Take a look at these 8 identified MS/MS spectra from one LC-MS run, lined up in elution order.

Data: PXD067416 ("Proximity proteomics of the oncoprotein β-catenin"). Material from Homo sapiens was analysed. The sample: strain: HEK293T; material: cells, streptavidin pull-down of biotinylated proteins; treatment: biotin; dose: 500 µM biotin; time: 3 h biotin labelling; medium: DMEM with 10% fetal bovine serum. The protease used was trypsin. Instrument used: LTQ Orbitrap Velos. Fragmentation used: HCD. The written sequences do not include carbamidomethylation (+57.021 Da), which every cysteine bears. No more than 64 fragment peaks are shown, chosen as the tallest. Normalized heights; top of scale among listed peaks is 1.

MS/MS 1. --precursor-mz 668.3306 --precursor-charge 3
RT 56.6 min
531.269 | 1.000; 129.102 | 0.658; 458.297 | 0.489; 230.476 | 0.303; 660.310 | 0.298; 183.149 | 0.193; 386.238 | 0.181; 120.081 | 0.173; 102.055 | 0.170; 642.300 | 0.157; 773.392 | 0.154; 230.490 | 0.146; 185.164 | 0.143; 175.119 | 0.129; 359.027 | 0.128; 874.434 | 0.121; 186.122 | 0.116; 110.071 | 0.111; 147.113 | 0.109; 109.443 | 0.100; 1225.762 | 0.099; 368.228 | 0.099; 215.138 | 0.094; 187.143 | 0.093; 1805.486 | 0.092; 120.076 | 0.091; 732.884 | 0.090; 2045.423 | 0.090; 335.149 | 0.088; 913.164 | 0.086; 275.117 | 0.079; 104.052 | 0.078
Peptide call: GKTVPIDDSSETLEPVCR
Posterior probability: 90%
Protein match: Ubiquitin carboxyl-terminal hydrolase 16 (USP16, Q9Y5T5)
Stretches of unproven order: G1-K2, T3-V4, P5-E11, P15-V16
Annotated peaks:
531.269 | 1.000 (y4); 129.102 | 0.658 (n/a); 458.297 | 0.489 (n/a); 230.476 | 0.303 (n/a); 660.310 | 0.298 (y5); 183.149 | 0.193 (n/a); 386.238 | 0.181 (b4); 120.081 | 0.173 (n/a); 102.055 | 0.170 (E immonium); 642.300 | 0.157 (y5-H2O); 773.392 | 0.154 (y6); 230.490 | 0.146 (n/a); 185.164 | 0.143 (n/a); 175.119 | 0.129 (y1); 359.027 | 0.128 (n/a); 874.434 | 0.121 (y7); 186.122 | 0.116 (b2); 110.071 | 0.111 (n/a); 147.113 | 0.109 (n/a); 109.443 | 0.100 (n/a); 1225.762 | 0.099 (n/a); 368.228 | 0.099 (b4-H2O); 215.138 | 0.094 (n/a); 187.143 | 0.093 (n/a); 1805.486 | 0.092 (n/a); 120.076 | 0.091 (n/a); 732.884 | 0.090 (n/a); 2045.423 | 0.090 (n/a); 335.149 | 0.088 (y2); 913.164 | 0.086 (n/a); 275.117 | 0.079 (n/a); 104.052 | 0.078 (n/a)

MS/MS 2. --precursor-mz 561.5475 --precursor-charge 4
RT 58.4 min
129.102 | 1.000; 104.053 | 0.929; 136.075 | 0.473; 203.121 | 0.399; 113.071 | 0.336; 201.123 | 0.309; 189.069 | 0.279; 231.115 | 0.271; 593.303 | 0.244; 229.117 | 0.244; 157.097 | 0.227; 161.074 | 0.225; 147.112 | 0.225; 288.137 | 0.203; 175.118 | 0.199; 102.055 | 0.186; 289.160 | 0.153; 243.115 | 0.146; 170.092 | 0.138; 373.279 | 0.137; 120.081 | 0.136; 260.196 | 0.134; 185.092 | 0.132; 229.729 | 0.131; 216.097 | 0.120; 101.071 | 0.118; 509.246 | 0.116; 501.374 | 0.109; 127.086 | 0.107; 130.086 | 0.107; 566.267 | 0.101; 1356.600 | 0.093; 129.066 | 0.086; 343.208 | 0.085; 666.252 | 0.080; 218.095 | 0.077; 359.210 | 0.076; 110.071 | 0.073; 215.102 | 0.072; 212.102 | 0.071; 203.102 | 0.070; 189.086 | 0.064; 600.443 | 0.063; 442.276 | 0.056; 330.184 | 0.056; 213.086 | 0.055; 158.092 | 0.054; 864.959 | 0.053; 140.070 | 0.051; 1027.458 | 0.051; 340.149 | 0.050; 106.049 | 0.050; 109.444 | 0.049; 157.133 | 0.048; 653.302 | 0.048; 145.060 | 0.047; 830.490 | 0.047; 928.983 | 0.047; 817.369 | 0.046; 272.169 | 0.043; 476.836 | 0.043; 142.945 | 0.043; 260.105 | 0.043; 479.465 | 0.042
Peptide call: VGMVETNSQDRPVDDVKIIK
Posterior probability: 90%
Protein match: Peptidyl-prolyl cis-trans isomerase-like 1 (PPIL1, Q9Y3C6)
Stretches of unproven order: V1-G2, E5-V13
Annotated peaks:
129.102 | 1.000 (a2); 104.053 | 0.929 (M immonium); 136.075 | 0.473 (n/a); 203.121 | 0.399 (n/a); 113.071 | 0.336 (n/a); 201.123 | 0.309 (n/a); 189.069 | 0.279 (n/a); 231.115 | 0.271 (n/a); 593.303 | 0.244 (n/a); 229.117 | 0.244 (n/a); 157.097 | 0.227 (b2); 161.074 | 0.225 (n/a); 147.112 | 0.225 (y1); 288.137 | 0.203 (b3); 175.118 | 0.199 (n/a); 102.055 | 0.186 (E immonium); 289.160 | 0.153 (n/a); 243.115 | 0.146 (n/a); 170.092 | 0.138 (n/a); 373.279 | 0.137 (y3); 120.081 | 0.136 (n/a); 260.196 | 0.134 (y2); 185.092 | 0.132 (n/a); 229.729 | 0.131 (n/a); 216.097 | 0.120 (n/a); 101.071 | 0.118 (Q immonium); 509.246 | 0.116 (n/a); 501.374 | 0.109 (y4); 127.086 | 0.107 (n/a); 130.086 | 0.107 (y1-NH3); 566.267 | 0.101 (n/a); 1356.600 | 0.093 (n/a); 129.066 | 0.086 (n/a); 343.208 | 0.085 (n/a); 666.252 | 0.080 (n/a); 218.095 | 0.077 (n/a); 359.210 | 0.076 (n/a); 110.071 | 0.073 (n/a); 215.102 | 0.072 (n/a); 212.102 | 0.071 (n/a); 203.102 | 0.070 (n/a); 189.086 | 0.064 (n/a); 600.443 | 0.063 (y5); 442.276 | 0.056 (n/a); 330.184 | 0.056 (n/a); 213.086 | 0.055 (n/a); 158.092 | 0.054 (n/a); 864.959 | 0.053 (n/a); 140.070 | 0.051 (n/a); 1027.458 | 0.051 (n/a); 340.149 | 0.050 (n/a); 106.049 | 0.050 (n/a); 109.444 | 0.049 (n/a); 157.133 | 0.048 (n/a); 653.302 | 0.048 (n/a); 145.060 | 0.047 (n/a); 830.490 | 0.047 (y7); 928.983 | 0.047 (y16(2+)); 817.369 | 0.046 (n/a); 272.169 | 0.043 (n/a); 476.836 | 0.043 (n/a); 142.945 | 0.043 (n/a); 260.105 | 0.043 (n/a); 479.465 | 0.042 (n/a)

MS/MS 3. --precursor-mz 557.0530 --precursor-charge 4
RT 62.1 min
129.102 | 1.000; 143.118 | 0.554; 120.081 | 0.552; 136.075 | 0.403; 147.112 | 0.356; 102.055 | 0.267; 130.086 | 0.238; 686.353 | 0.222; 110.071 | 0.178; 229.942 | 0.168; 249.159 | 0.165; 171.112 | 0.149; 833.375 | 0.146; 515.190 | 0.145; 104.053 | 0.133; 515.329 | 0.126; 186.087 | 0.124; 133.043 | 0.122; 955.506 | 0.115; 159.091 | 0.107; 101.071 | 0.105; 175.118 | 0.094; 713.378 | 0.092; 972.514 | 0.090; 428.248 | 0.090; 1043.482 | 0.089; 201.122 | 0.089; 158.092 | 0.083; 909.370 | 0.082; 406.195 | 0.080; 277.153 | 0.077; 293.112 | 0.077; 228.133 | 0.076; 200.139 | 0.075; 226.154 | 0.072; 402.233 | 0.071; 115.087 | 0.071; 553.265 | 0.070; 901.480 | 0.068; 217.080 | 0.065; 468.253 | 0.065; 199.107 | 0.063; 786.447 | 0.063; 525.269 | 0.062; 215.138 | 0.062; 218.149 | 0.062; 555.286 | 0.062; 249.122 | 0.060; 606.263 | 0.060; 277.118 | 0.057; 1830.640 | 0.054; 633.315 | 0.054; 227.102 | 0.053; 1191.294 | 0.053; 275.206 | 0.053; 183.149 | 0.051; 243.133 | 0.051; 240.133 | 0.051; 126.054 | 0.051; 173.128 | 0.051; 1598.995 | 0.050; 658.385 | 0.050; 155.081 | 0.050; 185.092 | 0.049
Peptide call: GLDGIKELEIGQAGSQRAPSAK
Posterior probability: 90%
Protein match: Condensin complex subunit 1 (NCAPD2, Q15021)
Stretches of unproven order: G1-L2, D3-E7, L8-E9, I10-Q12, G14-A18, P19-S20
Annotated peaks:
129.102 | 1.000 (y1-H2O); 143.118 | 0.554 (a2); 120.081 | 0.552 (n/a); 136.075 | 0.403 (n/a); 147.112 | 0.356 (y1); 102.055 | 0.267 (E immonium); 130.086 | 0.238 (y1-NH3); 686.353 | 0.222 (n/a); 110.071 | 0.178 (n/a); 229.942 | 0.168 (n/a); 249.159 | 0.165 (n/a); 171.112 | 0.149 (b2); 833.375 | 0.146 (n/a); 515.190 | 0.145 (n/a); 104.053 | 0.133 (n/a); 515.329 | 0.126 (n/a); 186.087 | 0.124 (n/a); 133.043 | 0.122 (n/a); 955.506 | 0.115 (b9); 159.091 | 0.107 (n/a); 101.071 | 0.105 (Q immonium); 175.118 | 0.094 (n/a); 713.378 | 0.092 (b7); 972.514 | 0.090 (y10); 428.248 | 0.090 (int(GIKE)); 1043.482 | 0.089 (n/a); 201.122 | 0.089 (y2-NH3); 158.092 | 0.083 (n/a); 909.370 | 0.082 (n/a); 406.195 | 0.080 (n/a); 277.153 | 0.077 (n/a); 293.112 | 0.077 (n/a); 228.133 | 0.076 (y5-H2O(2+)); 200.139 | 0.075 (y2-H2O); 226.154 | 0.072 (n/a); 402.233 | 0.071 (y4); 115.087 | 0.071 (n/a); 553.265 | 0.070 (n/a); 901.480 | 0.068 (y9); 217.080 | 0.065 (n/a); 468.253 | 0.065 (n/a); 199.107 | 0.063 (n/a); 786.447 | 0.063 (n/a); 525.269 | 0.062 (n/a); 215.138 | 0.062 (n/a); 218.149 | 0.062 (y2); 555.286 | 0.062 (n/a); 249.122 | 0.060 (n/a); 606.263 | 0.060 (n/a); 277.118 | 0.057 (n/a); 1830.640 | 0.054 (n/a); 633.315 | 0.054 (n/a); 227.102 | 0.053 (n/a); 1191.294 | 0.053 (n/a); 275.206 | 0.053 (n/a); 183.149 | 0.051 (n/a); 243.133 | 0.051 (n/a); 240.133 | 0.051 (n/a); 126.054 | 0.051 (n/a); 173.128 | 0.051 (n/a); 1598.995 | 0.050 (n/a); 658.385 | 0.050 (n/a); 155.081 | 0.050 (n/a); 185.092 | 0.049 (n/a)

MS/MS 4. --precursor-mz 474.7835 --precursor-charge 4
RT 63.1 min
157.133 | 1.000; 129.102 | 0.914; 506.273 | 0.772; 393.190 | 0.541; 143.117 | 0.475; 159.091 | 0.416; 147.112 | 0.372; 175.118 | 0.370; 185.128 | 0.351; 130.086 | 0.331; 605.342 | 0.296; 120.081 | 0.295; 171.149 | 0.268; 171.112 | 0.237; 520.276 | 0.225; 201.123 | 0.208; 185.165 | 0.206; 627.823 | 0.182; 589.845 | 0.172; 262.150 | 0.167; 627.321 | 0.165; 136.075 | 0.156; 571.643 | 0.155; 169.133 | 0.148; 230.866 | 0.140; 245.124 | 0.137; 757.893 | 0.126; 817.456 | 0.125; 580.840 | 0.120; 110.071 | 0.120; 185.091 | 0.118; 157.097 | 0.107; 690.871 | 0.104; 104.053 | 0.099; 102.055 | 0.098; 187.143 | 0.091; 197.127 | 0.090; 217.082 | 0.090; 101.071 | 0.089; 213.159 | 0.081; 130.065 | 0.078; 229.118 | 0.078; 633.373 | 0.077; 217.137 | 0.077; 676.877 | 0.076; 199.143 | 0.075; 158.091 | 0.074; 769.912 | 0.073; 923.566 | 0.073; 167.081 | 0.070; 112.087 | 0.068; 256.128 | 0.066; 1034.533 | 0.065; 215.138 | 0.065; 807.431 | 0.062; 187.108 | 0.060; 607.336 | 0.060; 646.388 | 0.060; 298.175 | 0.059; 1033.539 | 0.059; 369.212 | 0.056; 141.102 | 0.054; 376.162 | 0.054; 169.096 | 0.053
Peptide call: VLRKEPVTPSALVLMSR
Posterior probability: 99%
Protein match: Aurora kinase B (AURKB, Q96GD4)
Stretches of unproven order: V1-L2, R3-T8, P9-A11
Annotated peaks:
157.133 | 1.000 (n/a); 129.102 | 0.914 (n/a); 506.273 | 0.772 (y4); 393.190 | 0.541 (y3); 143.117 | 0.475 (n/a); 159.091 | 0.416 (n/a); 147.112 | 0.372 (n/a); 175.118 | 0.370 (y1); 185.128 | 0.351 (n/a); 130.086 | 0.331 (n/a); 605.342 | 0.296 (y5); 120.081 | 0.295 (n/a); 171.149 | 0.268 (n/a); 171.112 | 0.237 (n/a); 520.276 | 0.225 (n/a); 201.123 | 0.208 (n/a); 185.165 | 0.206 (a2); 627.823 | 0.182 (n/a); 589.845 | 0.172 (b11(2+)); 262.150 | 0.167 (y2); 627.321 | 0.165 (n/a); 136.075 | 0.156 (n/a); 571.643 | 0.155 (n/a); 169.133 | 0.148 (n/a); 230.866 | 0.140 (n/a); 245.124 | 0.137 (y2-NH3); 757.893 | 0.126 (n/a); 817.456 | 0.125 (n/a); 580.840 | 0.120 (b11-H2O(2+)); 110.071 | 0.120 (n/a); 185.091 | 0.118 (n/a); 157.097 | 0.107 (n/a); 690.871 | 0.104 (n/a); 104.053 | 0.099 (M immonium); 102.055 | 0.098 (E immonium); 187.143 | 0.091 (n/a); 197.127 | 0.090 (n/a); 217.082 | 0.090 (n/a); 101.071 | 0.089 (n/a); 213.159 | 0.081 (b2); 130.065 | 0.078 (n/a); 229.118 | 0.078 (n/a); 633.373 | 0.077 (n/a); 217.137 | 0.077 (n/a); 676.877 | 0.076 (n/a); 199.143 | 0.075 (n/a); 158.091 | 0.074 (y1-NH3); 769.912 | 0.073 (n/a); 923.566 | 0.073 (b8); 167.081 | 0.070 (n/a); 112.087 | 0.068 (R-NH3 immonium); 256.128 | 0.066 (int(PSA)); 1034.533 | 0.065 (n/a); 215.138 | 0.065 (n/a); 807.431 | 0.062 (n/a); 187.108 | 0.060 (n/a); 607.336 | 0.060 (n/a); 646.388 | 0.060 (b12(2+)); 298.175 | 0.059 (int(PVT)); 1033.539 | 0.059 (n/a); 369.212 | 0.056 (int(PSAL)); 141.102 | 0.054 (n/a); 376.162 | 0.054 (y3-NH3); 169.096 | 0.053 (n/a)

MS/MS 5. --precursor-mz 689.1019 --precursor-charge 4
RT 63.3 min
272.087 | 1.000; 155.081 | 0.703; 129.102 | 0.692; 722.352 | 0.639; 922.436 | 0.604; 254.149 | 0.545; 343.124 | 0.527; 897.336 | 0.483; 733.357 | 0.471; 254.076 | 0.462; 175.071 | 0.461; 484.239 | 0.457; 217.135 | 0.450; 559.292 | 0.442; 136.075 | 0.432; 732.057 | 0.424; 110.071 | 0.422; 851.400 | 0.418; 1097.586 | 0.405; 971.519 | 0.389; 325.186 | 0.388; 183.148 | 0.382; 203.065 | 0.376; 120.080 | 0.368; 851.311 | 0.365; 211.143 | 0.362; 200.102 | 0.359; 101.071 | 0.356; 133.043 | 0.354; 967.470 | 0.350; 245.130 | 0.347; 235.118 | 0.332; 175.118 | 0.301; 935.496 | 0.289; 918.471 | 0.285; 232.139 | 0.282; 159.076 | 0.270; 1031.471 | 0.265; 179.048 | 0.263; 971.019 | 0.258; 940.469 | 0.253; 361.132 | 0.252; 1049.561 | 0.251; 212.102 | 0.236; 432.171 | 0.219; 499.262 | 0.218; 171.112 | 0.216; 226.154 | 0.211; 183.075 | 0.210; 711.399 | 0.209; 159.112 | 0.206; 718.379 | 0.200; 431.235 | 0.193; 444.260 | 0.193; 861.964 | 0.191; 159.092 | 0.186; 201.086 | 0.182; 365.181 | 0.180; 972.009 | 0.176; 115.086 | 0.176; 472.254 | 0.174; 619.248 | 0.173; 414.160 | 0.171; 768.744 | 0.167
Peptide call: DSSAAQPGVAFSVDNTIKRPNPAPGTR
Posterior probability: 90%
Protein match: Leucine-rich repeat protein SHOC-2 (SHOC2, Q9UQ13)
Stretches of unproven order: D1-S2, S3-A4, P7-V9, S12-D14, N15-T26
Annotated peaks:
272.087 | 1.000 (b3-H2O); 155.081 | 0.703 (n/a); 129.102 | 0.692 (n/a); 722.352 | 0.639 (n/a); 922.436 | 0.604 (n/a); 254.149 | 0.545 (int(PGV)); 343.124 | 0.527 (b4-H2O); 897.336 | 0.483 (n/a); 733.357 | 0.471 (n/a); 254.076 | 0.462 (n/a); 175.071 | 0.461 (a2); 484.239 | 0.457 (n/a); 217.135 | 0.450 (n/a); 559.292 | 0.442 (n/a); 136.075 | 0.432 (n/a); 732.057 | 0.424 (y21(3+)); 110.071 | 0.422 (n/a); 851.400 | 0.418 (n/a); 1097.586 | 0.405 (y21(2+)); 971.519 | 0.389 (y18(2+) 13C); 325.186 | 0.388 (int(PGVA)); 183.148 | 0.382 (n/a); 203.065 | 0.376 (b2); 120.080 | 0.368 (F immonium); 851.311 | 0.365 (n/a); 211.143 | 0.362 (n/a); 200.102 | 0.359 (n/a); 101.071 | 0.356 (Q immonium); 133.043 | 0.354 (n/a); 967.470 | 0.350 (n/a); 245.130 | 0.347 (n/a); 235.118 | 0.332 (n/a); 175.118 | 0.301 (y1); 935.496 | 0.289 (y17(2+)); 918.471 | 0.285 (parent(3+)); 232.139 | 0.282 (n/a); 159.076 | 0.270 (n/a); 1031.471 | 0.265 (b11); 179.048 | 0.263 (n/a); 971.019 | 0.258 (y18(2+)); 940.469 | 0.253 (n/a); 361.132 | 0.252 (b4); 1049.561 | 0.251 (n/a); 212.102 | 0.236 (n/a); 432.171 | 0.219 (b5); 499.262 | 0.218 (n/a); 171.112 | 0.216 (n/a); 226.154 | 0.211 (n/a); 183.075 | 0.210 (n/a); 711.399 | 0.209 (y13(2+)); 159.112 | 0.206 (n/a); 718.379 | 0.200 (n/a); 431.235 | 0.193 (n/a); 444.260 | 0.193 (n/a); 861.964 | 0.191 (y16(2+)); 159.092 | 0.186 (n/a); 201.086 | 0.182 (n/a); 365.181 | 0.180 (n/a); 972.009 | 0.176 (n/a); 115.086 | 0.176 (n/a); 472.254 | 0.174 (int(PGVAF)); 619.248 | 0.173 (n/a); 414.160 | 0.171 (b5-H2O); 768.744 | 0.167 (n/a)
Probable co-eluting peptide: IGELKSGDACIAEYQQAGR, 3+, precursor 689.34. Ions: b2 171.112, y2 232.139, y4 431.235, y5 559.292, y6 722.352, y7 851.400, y8 922.436

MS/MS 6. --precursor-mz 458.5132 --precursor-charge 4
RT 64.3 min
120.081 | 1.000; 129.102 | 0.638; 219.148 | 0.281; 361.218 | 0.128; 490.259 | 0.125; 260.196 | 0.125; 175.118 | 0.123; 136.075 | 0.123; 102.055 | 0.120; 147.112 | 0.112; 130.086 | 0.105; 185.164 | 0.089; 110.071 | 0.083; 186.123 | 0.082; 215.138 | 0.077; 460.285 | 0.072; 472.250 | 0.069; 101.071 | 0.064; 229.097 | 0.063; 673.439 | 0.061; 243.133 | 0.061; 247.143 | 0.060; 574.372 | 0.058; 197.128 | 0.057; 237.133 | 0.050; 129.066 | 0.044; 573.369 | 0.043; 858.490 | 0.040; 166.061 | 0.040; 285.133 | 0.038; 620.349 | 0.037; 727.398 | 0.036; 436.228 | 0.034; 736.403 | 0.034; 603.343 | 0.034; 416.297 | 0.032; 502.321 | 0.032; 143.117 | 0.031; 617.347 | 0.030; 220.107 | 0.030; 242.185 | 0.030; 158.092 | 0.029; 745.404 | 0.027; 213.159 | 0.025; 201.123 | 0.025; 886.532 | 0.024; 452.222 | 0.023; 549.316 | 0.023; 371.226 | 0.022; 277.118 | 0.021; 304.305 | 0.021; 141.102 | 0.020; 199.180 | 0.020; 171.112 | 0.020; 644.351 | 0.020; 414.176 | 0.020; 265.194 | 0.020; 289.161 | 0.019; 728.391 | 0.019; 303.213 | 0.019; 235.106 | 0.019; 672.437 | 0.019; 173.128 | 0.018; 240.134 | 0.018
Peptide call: FVIGKNGEKLQDLELK
Posterior probability: 99%
Protein match: Vigilin (HDLBP, Q00341)
Stretches of unproven order: F1-V2, G4-K9, L13-E14
Annotated peaks:
120.081 | 1.000 (F immonium); 129.102 | 0.638 (y1-H2O); 219.148 | 0.281 (a2); 361.218 | 0.128 (n/a); 490.259 | 0.125 (n/a); 260.196 | 0.125 (y2); 175.118 | 0.123 (n/a); 136.075 | 0.123 (n/a); 102.055 | 0.120 (E immonium); 147.112 | 0.112 (y1); 130.086 | 0.105 (y1-NH3); 185.164 | 0.089 (n/a); 110.071 | 0.083 (n/a); 186.123 | 0.082 (n/a); 215.138 | 0.077 (n/a); 460.285 | 0.072 (n/a); 472.250 | 0.069 (n/a); 101.071 | 0.064 (Q immonium); 229.097 | 0.063 (n/a); 673.439 | 0.061 (n/a); 243.133 | 0.061 (n/a); 247.143 | 0.060 (b2); 574.372 | 0.058 (n/a); 197.128 | 0.057 (n/a); 237.133 | 0.050 (n/a); 129.066 | 0.044 (n/a); 573.369 | 0.043 (n/a); 858.490 | 0.040 (y7); 166.061 | 0.040 (n/a); 285.133 | 0.038 (n/a); 620.349 | 0.037 (n/a); 727.398 | 0.036 (y6-H2O); 436.228 | 0.034 (n/a); 736.403 | 0.034 (y13(2+)); 603.343 | 0.034 (n/a); 416.297 | 0.032 (n/a); 502.321 | 0.032 (y4); 143.117 | 0.031 (n/a); 617.347 | 0.030 (y5); 220.107 | 0.030 (n/a); 242.185 | 0.030 (y2-H2O); 158.092 | 0.029 (n/a); 745.404 | 0.027 (y6); 213.159 | 0.025 (n/a); 201.123 | 0.025 (n/a); 886.532 | 0.024 (n/a); 452.222 | 0.023 (n/a); 549.316 | 0.023 (y9-H2O(2+)); 371.226 | 0.022 (y3-H2O); 277.118 | 0.021 (n/a); 304.305 | 0.021 (n/a); 141.102 | 0.020 (n/a); 199.180 | 0.020 (n/a); 171.112 | 0.020 (n/a); 644.351 | 0.020 (n/a); 414.176 | 0.020 (n/a); 265.194 | 0.020 (n/a); 289.161 | 0.019 (n/a); 728.391 | 0.019 (n/a); 303.213 | 0.019 (n/a); 235.106 | 0.019 (n/a); 672.437 | 0.019 (n/a); 173.128 | 0.018 (n/a); 240.134 | 0.018 (n/a)

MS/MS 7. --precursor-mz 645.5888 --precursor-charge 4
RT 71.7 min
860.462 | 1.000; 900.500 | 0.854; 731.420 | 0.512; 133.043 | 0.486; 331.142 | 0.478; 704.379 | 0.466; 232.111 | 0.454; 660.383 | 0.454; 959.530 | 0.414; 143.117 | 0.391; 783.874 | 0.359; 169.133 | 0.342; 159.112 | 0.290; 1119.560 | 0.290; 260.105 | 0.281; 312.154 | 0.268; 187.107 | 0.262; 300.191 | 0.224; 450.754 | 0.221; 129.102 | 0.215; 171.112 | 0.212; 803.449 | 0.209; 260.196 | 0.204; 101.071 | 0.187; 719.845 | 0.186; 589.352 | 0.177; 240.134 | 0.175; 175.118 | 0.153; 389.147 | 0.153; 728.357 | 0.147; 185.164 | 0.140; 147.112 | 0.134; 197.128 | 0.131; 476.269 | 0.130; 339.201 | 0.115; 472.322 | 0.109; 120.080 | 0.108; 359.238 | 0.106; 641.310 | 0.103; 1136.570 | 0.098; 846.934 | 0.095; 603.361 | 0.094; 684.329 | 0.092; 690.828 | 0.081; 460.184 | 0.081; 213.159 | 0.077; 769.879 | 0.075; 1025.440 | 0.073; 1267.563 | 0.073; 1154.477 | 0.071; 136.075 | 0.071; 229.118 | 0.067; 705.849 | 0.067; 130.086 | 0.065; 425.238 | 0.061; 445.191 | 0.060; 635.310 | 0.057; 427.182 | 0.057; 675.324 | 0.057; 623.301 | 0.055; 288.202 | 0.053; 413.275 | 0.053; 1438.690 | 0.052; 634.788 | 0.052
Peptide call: SVILEGDREHSSGAQIPVDLSELK
Posterior probability: 99%
Protein match: DNA polymerase alpha subunit B (POLA2, Q14181)
Stretches of unproven order: S1-V2, E5-H10, S11-G13, S21-E22
Annotated peaks:
860.462 | 1.000 (n/a); 900.500 | 0.854 (y8); 731.420 | 0.512 (n/a); 133.043 | 0.486 (n/a); 331.142 | 0.478 (n/a); 704.379 | 0.466 (y6); 232.111 | 0.454 (n/a); 660.383 | 0.454 (n/a); 959.530 | 0.414 (n/a); 143.117 | 0.391 (n/a); 783.874 | 0.359 (b15(2+)); 169.133 | 0.342 (n/a); 159.112 | 0.290 (a2); 1119.560 | 0.290 (n/a); 260.105 | 0.281 (n/a); 312.154 | 0.268 (int(PVD)); 187.107 | 0.262 (b2); 300.191 | 0.224 (b3); 450.754 | 0.221 (y8(2+)); 129.102 | 0.215 (y1-H2O); 171.112 | 0.212 (n/a); 803.449 | 0.209 (y7); 260.196 | 0.204 (y2); 101.071 | 0.187 (Q immonium); 719.845 | 0.186 (b14(2+)); 589.352 | 0.177 (y5); 240.134 | 0.175 (n/a); 175.118 | 0.153 (n/a); 389.147 | 0.153 (n/a); 728.357 | 0.147 (n/a); 185.164 | 0.140 (n/a); 147.112 | 0.134 (y1); 197.128 | 0.131 (n/a); 476.269 | 0.130 (y4); 339.201 | 0.115 (int(QIP)); 472.322 | 0.109 (n/a); 120.080 | 0.108 (n/a); 359.238 | 0.106 (n/a); 641.310 | 0.103 (int(PVDLSE)); 1136.570 | 0.098 (b10); 846.934 | 0.095 (n/a); 603.361 | 0.094 (n/a); 684.329 | 0.092 (b13(2+)); 690.828 | 0.081 (n/a); 460.184 | 0.081 (n/a); 213.159 | 0.077 (n/a); 769.879 | 0.075 (n/a); 1025.440 | 0.073 (n/a); 1267.563 | 0.073 (n/a); 1154.477 | 0.071 (n/a); 136.075 | 0.071 (n/a); 229.118 | 0.067 (n/a); 705.849 | 0.067 (n/a); 130.086 | 0.065 (y1-NH3); 425.238 | 0.061 (int(IPVD)); 445.191 | 0.060 (int(DLSE)); 635.310 | 0.057 (n/a); 427.182 | 0.057 (n/a); 675.324 | 0.057 (b13-H2O(2+)); 623.301 | 0.055 (n/a); 288.202 | 0.053 (n/a); 413.275 | 0.053 (b4); 1438.690 | 0.052 (b14); 634.788 | 0.052 (n/a)

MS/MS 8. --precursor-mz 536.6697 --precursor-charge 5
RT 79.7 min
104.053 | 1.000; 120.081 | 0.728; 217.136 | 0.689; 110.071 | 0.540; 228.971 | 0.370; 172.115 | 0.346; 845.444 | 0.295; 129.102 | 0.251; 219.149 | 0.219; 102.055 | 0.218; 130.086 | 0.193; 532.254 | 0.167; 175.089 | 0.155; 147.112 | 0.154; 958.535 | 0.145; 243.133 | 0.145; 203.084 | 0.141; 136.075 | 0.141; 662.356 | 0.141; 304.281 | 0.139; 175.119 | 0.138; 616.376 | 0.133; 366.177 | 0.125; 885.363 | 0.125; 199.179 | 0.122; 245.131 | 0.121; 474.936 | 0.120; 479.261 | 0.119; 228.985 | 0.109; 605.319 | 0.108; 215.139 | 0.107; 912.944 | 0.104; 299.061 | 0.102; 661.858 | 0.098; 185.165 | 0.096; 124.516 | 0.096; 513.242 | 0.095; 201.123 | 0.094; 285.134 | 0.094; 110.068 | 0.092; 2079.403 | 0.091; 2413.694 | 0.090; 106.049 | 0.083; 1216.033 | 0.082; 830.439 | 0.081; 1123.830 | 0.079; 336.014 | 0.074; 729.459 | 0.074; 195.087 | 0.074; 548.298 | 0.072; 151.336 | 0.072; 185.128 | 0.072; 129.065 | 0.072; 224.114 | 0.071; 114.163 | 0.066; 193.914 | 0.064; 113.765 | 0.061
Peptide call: MLEVHFVGDDDVLNHILDREGGAK
Posterior probability: 90%
Protein match: Origin recognition complex subunit 2 (ORC2, Q13416)
Stretches of unproven order: M1-L2, E3-V12, L17-A23
Annotated peaks:
104.053 | 1.000 (M immonium); 120.081 | 0.728 (F immonium); 217.136 | 0.689 (a2); 110.071 | 0.540 (H immonium); 228.971 | 0.370 (n/a); 172.115 | 0.346 (n/a); 845.444 | 0.295 (y8); 129.102 | 0.251 (y1-H2O); 219.149 | 0.219 (n/a); 102.055 | 0.218 (E immonium); 130.086 | 0.193 (y1-NH3); 532.254 | 0.167 (n/a); 175.089 | 0.155 (n/a); 147.112 | 0.154 (y1); 958.535 | 0.145 (y9); 243.133 | 0.145 (int(LE)); 203.084 | 0.141 (n/a); 136.075 | 0.141 (n/a); 662.356 | 0.141 (y12(2+) 13C); 304.281 | 0.139 (n/a); 175.119 | 0.138 (n/a); 616.376 | 0.133 (n/a); 366.177 | 0.125 (int(EVH)); 885.363 | 0.125 (n/a); 199.179 | 0.122 (n/a); 245.131 | 0.121 (b2); 474.936 | 0.120 (n/a); 479.261 | 0.119 (int(LEVH)); 228.985 | 0.109 (n/a); 605.319 | 0.108 (y11(2+)); 215.139 | 0.107 (int(LE-CO)); 912.944 | 0.104 (n/a); 299.061 | 0.102 (n/a); 661.858 | 0.098 (y12(2+)); 185.165 | 0.096 (n/a); 124.516 | 0.096 (n/a); 513.242 | 0.095 (int(EVHF)); 201.123 | 0.094 (y2-NH3); 285.134 | 0.094 (int(HF)); 110.068 | 0.092 (n/a); 2079.403 | 0.091 (n/a); 2413.694 | 0.090 (n/a); 106.049 | 0.083 (n/a); 1216.033 | 0.082 (n/a); 830.439 | 0.081 (n/a); 1123.830 | 0.079 (n/a); 336.014 | 0.074 (n/a); 729.459 | 0.074 (n/a); 195.087 | 0.074 (n/a); 548.298 | 0.072 (y10(2+)); 151.336 | 0.072 (n/a); 185.128 | 0.072 (n/a); 129.065 | 0.072 (int(GA)); 224.114 | 0.071 (n/a); 114.163 | 0.066 (n/a); 193.914 | 0.064 (n/a); 113.765 | 0.061 (n/a)